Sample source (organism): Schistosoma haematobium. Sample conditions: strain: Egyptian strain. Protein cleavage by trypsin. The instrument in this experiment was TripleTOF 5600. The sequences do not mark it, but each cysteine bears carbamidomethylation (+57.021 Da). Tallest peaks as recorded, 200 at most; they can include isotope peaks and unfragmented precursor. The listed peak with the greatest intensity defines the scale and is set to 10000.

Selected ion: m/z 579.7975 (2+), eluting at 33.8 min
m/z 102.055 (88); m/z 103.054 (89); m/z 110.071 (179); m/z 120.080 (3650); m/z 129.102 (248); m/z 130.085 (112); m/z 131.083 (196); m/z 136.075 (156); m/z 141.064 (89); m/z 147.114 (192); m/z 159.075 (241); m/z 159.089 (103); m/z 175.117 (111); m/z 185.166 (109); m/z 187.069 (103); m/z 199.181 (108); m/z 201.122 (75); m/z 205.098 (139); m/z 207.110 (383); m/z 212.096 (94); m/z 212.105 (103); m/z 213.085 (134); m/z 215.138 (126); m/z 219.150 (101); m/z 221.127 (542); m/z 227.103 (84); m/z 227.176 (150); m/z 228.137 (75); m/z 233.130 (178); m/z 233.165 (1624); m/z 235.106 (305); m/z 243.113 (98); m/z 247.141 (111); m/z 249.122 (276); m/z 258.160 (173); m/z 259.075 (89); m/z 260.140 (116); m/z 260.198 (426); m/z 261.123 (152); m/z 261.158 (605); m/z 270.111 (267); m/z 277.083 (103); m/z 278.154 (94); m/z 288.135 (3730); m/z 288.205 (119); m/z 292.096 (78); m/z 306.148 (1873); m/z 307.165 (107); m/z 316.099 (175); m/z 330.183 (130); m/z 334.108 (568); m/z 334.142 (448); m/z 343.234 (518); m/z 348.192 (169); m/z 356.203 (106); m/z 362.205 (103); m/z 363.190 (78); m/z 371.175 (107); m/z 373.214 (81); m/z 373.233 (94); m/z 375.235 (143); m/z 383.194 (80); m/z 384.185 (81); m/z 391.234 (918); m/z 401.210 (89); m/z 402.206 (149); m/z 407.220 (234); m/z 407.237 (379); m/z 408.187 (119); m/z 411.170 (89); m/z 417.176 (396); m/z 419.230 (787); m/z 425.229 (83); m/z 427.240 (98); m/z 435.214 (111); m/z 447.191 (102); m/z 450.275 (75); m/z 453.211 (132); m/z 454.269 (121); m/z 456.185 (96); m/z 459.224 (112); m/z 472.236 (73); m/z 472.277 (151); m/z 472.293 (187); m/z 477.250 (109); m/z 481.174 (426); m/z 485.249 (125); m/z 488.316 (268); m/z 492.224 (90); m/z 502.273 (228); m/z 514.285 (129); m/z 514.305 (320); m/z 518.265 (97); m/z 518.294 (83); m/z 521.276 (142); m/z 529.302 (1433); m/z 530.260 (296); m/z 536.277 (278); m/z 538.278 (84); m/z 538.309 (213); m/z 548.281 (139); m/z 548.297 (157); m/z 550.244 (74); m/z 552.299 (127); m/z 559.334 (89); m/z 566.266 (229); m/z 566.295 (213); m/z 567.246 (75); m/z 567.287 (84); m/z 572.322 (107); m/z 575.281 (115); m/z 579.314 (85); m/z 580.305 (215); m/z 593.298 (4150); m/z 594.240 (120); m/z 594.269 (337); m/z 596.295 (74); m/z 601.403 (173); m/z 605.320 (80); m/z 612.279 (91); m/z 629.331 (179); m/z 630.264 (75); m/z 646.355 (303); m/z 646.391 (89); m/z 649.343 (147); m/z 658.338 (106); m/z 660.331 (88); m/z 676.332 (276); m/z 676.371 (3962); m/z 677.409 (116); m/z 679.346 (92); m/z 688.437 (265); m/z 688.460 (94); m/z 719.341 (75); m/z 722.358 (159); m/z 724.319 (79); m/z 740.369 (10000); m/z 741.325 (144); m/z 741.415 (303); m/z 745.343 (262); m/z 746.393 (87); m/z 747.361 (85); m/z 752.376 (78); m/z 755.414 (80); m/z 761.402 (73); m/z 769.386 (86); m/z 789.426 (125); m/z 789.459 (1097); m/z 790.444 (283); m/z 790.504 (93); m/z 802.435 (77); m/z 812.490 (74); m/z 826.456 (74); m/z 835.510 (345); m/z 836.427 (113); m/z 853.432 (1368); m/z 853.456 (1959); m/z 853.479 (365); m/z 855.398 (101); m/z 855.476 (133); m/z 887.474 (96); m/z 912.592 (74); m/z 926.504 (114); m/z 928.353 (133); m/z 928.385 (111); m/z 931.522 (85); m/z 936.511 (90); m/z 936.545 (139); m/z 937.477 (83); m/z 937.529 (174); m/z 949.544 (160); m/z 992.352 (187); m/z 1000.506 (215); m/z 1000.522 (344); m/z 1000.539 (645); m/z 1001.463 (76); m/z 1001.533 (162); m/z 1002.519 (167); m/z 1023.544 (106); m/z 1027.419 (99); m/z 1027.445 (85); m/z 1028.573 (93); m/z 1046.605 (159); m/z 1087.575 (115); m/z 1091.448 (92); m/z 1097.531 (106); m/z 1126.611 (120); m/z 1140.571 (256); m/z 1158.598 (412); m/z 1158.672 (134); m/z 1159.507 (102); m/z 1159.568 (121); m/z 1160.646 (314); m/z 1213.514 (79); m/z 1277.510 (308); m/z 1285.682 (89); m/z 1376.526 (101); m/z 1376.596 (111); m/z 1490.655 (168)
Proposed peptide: ASFIFGEM[Oxidation]LK [0.99]
Elemental formula: C54H83N11O15S; Calculated mass: 1157.5791 Da; Mass error: +1.2 ppm; Explained intensity: 62%; Cleavages seen: 9 of 9; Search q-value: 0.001
Ion assignments:
- 102.055: E immonium
- 120.080: F immonium
- 129.102: y1-H2O
- 130.085: y1-NH3
- 131.083: a2
- 141.064: b2-H2O
- 147.114: y1
- 159.075: b2
- 205.098: internal FG
- 260.198: y2
- 278.154: a3
- 288.135: b3-H2O
- 306.148: b3
- 316.099: internal GEM[Oxidation]-H2O
- 330.183: internal SFI-H2O
- 334.108: internal GEM[Oxidation]
- 334.142: internal FGE
- 343.234: y3-CH4SO
- 348.192: internal SFI
- 391.234: a4
- 407.237: y3
- 419.230: b4
- 447.191: internal GEM[Oxidation]L
- 472.277: y4-CH4SO
- 481.174: internal FGEM[Oxidation]
- 518.265: y4-H2O
- 529.302: y5-CH4SO
- 536.277: y4
- 538.309: a5
- 548.281: b5-H2O
- 566.295: b5
- 575.281: y5-H2O
- 593.298: y5
- 605.320: b6-H2O
- 676.371: y6-CH4SO
- 722.358: y6-H2O
- 740.369: y6
- 752.376: b7
- 789.459: y7-CH4SO
- 836.427: y7-NH3
- 853.456: y7
- 1000.522: y8
- 1001.533: y8 13C
- 1087.575: y9
- 1158.598: parent